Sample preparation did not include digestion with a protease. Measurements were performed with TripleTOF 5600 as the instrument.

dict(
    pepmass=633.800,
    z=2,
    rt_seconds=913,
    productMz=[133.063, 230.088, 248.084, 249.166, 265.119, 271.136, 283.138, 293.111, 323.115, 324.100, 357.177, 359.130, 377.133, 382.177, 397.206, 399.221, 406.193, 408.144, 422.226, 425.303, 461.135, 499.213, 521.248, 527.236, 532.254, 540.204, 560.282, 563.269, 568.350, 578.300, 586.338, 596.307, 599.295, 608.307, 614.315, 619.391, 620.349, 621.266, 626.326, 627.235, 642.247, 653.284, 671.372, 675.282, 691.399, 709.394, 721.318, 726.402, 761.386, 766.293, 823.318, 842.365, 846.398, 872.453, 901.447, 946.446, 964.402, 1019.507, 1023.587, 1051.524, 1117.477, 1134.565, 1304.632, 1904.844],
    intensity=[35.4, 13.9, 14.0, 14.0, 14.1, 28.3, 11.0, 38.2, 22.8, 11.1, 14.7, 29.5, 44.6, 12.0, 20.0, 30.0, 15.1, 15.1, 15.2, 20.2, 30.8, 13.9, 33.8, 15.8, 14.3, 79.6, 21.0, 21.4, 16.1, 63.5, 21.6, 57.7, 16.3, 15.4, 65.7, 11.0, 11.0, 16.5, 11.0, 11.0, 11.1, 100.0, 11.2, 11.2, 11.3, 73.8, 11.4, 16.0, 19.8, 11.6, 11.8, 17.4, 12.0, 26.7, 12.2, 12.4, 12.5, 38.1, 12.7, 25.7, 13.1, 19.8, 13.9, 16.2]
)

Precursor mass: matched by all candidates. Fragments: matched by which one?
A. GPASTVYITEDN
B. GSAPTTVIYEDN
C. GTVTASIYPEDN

The answer is B.

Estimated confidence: confident
Ion assignments: 133.06 y1 | 248.08 y2 | 377.13 y3 | 540.20 y4 | 653.28 y5 | 1051.52 y9 | 614.32 b7 | 1019.51 b10 | 1134.57 b11 | 230.09 y2-H2O | 359.13 y3-H2O | 596.31 b7-H2O | 709.39 b8-H2O | 872.45 b9-H2O | 265.12 int YE-CO | 293.11 int YE | 357.18 int SAPT | 399.22 int PTTV | 408.14 int YED